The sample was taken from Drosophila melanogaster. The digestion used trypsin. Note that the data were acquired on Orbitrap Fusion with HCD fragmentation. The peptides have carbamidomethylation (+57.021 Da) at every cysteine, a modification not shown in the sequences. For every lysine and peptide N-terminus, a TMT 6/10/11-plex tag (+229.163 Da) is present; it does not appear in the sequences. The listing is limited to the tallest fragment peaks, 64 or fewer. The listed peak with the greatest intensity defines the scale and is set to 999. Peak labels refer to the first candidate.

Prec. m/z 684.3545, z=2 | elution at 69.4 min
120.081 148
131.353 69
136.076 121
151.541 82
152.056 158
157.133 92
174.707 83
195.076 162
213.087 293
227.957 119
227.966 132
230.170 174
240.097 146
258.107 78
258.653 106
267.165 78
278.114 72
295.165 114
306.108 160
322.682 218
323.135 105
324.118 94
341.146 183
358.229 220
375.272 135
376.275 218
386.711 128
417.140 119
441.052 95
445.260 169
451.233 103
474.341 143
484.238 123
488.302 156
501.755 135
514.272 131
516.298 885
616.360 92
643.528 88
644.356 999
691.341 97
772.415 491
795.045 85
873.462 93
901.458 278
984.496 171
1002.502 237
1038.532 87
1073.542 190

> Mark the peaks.
y2 at 295.165, b1 at 358.229, b2 at 445.260, b3 at 516.298, b4 at 644.356, b5 at 772.415, b6 at 901.458, b7 at 1002.502, b8 at 1073.542, b7-H2O at 984.496, a3 at 488.302, a4 at 616.360, a6 at 873.462, int QE-H2O at 240.097, int QE at 258.107, imm Y at 136.076, tag ion at 230.170

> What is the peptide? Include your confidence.
1. QSAQQETAIY (99%)